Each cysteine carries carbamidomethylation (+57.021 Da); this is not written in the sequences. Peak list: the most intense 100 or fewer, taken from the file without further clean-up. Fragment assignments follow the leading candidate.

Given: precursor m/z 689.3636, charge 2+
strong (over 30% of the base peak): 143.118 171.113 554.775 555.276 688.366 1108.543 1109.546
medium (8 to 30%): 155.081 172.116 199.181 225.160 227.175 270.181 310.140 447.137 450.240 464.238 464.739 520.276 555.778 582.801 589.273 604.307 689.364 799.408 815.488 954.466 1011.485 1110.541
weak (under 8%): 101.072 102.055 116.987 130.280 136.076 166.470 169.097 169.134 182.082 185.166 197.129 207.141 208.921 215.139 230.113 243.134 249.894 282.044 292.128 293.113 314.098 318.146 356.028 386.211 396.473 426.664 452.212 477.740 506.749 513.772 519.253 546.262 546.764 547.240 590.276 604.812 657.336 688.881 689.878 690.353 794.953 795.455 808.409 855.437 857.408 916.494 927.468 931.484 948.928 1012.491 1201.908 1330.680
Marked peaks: Q immonium 101.072, E immonium 102.055, Y immonium 136.076, a_2+ 143.118, int PG 155.081, int PA 169.097, int VP-CO 169.134, b_2+ 171.113, b_2+ isotope 172.116, y_1+ 182.082, int VP 197.129, b_3+ 270.181, y_2-H2O+ 292.128, y_2-NH3+ 293.113, y_2+ 310.140, int PGPAE 452.212, y_8++ 477.740, y_4+ 520.276, y_10-NH3++ 546.262, y_10-NH3++ isotope 546.764, y_10++ 554.775, y_10++ isotope 555.276, y_10++ 2nd isotope 555.778, int PGPAEH 589.273, int PGPAEH isotope 590.276, y_11++ 604.307, y_11++ isotope 604.812, y_5+ 657.336, parent++ 689.364, y_7+ 857.408, y_8+ 954.466, y_9+ 1011.485, y_9+ isotope 1012.491, y_10+ 1108.543, y_10+ isotope 1109.546, y_10+ 2nd isotope 1110.541
Call: AVVPGPAEHPLQY
Certainty: almost certain
Mods: none
Elemental formula: C64H96N16O18
Calculated mass: 1376.7089 Da
Mass error: +2.8 ppm
Explained intensity: 70%
Cleavages seen: 9 of 12
Protein match: Eukaryotic translation initiation factor 4E type 2 (EIF4E2, O60573)
Residues: 46-58
Residues the ladder does not order: A1-V2, A7-E8, P10-L11

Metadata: Sample origin: Homo sapiens. Recorded for this sample: material: cells; strain: 143B.TK- and its rho0 derivative (mixed); method: SILAC labelling, Q Exactive; silac mix: rho0 cells versus parental 143B.TK- cells. These are HCD spectra.